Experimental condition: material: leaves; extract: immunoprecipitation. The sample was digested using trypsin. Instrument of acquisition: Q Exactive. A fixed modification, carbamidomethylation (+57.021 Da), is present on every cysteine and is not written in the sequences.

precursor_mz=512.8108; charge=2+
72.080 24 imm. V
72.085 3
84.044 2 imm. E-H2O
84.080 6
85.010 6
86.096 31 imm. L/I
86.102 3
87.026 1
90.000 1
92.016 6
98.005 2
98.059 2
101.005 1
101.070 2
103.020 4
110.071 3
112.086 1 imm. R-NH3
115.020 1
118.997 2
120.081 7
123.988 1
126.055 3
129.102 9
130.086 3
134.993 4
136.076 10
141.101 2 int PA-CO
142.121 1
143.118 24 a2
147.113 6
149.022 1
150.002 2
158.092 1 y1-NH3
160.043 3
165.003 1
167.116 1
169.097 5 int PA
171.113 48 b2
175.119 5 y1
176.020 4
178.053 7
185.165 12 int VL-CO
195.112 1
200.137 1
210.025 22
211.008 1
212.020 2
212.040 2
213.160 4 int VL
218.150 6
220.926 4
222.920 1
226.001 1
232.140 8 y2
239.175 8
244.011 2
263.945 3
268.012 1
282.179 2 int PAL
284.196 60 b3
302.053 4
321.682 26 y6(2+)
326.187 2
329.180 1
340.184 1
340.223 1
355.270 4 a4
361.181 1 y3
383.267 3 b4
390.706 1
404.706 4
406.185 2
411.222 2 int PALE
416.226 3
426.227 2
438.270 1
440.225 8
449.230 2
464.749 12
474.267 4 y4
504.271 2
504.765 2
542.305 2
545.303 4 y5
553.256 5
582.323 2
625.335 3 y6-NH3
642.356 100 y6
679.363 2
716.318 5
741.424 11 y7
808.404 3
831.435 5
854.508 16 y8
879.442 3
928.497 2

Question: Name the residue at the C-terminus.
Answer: R (arginine).

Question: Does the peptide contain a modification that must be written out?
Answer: No, none.

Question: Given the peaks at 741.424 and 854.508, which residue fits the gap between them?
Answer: The match is leucine or isoleucine (L/I): gap 113.084, residue mass 113.084.

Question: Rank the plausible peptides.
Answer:
- AVLVPALEGR, very high, 99%

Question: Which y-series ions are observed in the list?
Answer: y1, y2, y3, y4, y5, y6, y7 and y8.

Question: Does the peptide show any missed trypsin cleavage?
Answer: None present.

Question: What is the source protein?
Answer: RNA helicase (LOC107821343, A0A1S4CPU2, Nicotiana tabacum), residues 129 to 138.

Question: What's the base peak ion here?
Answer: The ion y6 accounts for m/z 642.356: the last 6 residues (PALEGR), charge 1+.